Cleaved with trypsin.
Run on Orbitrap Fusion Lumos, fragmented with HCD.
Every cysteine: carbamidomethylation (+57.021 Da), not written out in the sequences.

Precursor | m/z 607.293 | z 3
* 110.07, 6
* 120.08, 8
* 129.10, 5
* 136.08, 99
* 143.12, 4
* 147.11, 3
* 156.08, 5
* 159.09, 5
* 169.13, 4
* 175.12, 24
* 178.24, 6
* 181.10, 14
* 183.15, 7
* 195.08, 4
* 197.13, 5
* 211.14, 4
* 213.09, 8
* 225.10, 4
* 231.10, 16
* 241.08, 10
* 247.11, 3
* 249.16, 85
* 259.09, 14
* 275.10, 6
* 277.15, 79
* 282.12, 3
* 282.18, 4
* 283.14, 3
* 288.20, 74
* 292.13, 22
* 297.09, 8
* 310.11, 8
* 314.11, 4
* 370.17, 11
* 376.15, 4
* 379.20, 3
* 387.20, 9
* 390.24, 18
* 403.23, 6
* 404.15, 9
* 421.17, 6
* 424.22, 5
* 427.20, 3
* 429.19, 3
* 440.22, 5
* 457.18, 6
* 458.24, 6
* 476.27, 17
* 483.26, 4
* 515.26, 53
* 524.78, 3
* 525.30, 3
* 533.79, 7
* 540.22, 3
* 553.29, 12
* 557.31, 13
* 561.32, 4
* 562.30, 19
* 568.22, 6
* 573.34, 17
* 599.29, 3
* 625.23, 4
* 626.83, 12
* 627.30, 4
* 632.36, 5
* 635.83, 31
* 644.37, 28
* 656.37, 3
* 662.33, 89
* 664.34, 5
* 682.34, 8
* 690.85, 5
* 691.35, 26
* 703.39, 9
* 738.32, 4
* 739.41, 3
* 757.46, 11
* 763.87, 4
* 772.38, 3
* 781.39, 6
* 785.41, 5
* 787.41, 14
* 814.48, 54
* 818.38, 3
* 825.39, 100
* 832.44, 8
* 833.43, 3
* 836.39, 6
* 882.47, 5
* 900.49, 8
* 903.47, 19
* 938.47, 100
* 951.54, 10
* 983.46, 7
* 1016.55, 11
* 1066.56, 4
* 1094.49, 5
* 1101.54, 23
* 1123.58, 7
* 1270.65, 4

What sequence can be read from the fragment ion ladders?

The neutral mass calculated from the precursor m/z 607.293 and charge 3+ is 1818.857 Da.

The y series goes from the C-terminus, and its starting value is water plus a proton (19.018):
y1 175.12: +156.10 = R
y2 288.20: +113.08 = L/I
y3 403.23: +115.03 = D
y5 573.34: +170.11 = a gap, perhaps A + V, or G + L/I
y6 644.37: +71.03 = A
y7 757.46: +113.09 = L/I
y8 814.48: +57.02 = G
y9 951.54: +137.06 = H
y10 1066.56: +115.02 = D
y11 1123.58: +57.02 = G
y12 1270.65: +147.07 = F
From: last y ion; to: whole peptide (MH+); difference: 549.21 = a gap of unknown composition

What the steps support is {549.21}FGDHGLA{170.11}DLR; they leave the rest open. L stands for leucine or isoleucine, which have the same mass.

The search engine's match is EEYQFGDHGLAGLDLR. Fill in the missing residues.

EEYQ weighs 549.207, for the gap of 549.21.
GL weighs 170.106, for the gap of 170.11.
Its calculated mass is 1818.854 Da, and the precursor gives 1818.857.

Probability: 99%
Fragment assignments:
imm(H)	110.07
imm(F)	120.08
imm(Y)	136.08
y1	175.12
a2	231.10
b2-H2O	241.08
b2	259.09
y2	288.20
internal-GDH	310.11
y3	403.23
b3-H2O	404.15
internal-EYQ	421.17
internal-FGDH	457.18
y9^2+	476.27
y10-H2O^2+	524.78
y10^2+	533.79
y11-H2O^2+	553.29
y11^2+	562.30
y5	573.34
y12-H2O^2+	626.83
y12^2+	635.83
y6	644.37
y13-NH3^2+	691.35
y7	757.46
y14^2+	781.39
y8	814.48
y9	951.54
y10	1066.56
y11	1123.58
y12	1270.65
Likely also present: IYLYFGAPDR/2 at m/z 607.82, with b2 277.15, y3 387.20, b3 390.24, y4 458.24, y5 515.26, y6 662.33, y7 825.39, y8 938.47, y9 1101.54